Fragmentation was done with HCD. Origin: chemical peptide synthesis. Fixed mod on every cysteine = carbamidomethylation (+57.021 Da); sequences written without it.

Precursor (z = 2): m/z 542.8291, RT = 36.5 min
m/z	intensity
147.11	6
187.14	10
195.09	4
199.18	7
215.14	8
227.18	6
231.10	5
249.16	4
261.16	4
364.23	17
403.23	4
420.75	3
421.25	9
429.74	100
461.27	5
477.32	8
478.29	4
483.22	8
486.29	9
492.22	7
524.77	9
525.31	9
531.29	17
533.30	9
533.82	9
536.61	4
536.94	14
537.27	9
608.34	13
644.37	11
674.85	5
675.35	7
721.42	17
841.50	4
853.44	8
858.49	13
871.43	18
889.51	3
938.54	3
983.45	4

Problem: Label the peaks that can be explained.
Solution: y1 (147.11); a2 (199.18); b2 (227.18); y2 (261.16); b3 (364.23); y7^2 (429.74); y4 (461.27); b4 (477.32); y8^2 (486.29); prec-H2O^2 (533.82); y5 (608.34); y6 (721.42); y7 (858.49); b8 (938.54)

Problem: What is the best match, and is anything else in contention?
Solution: LLHIFTVNK
Match probability: 99%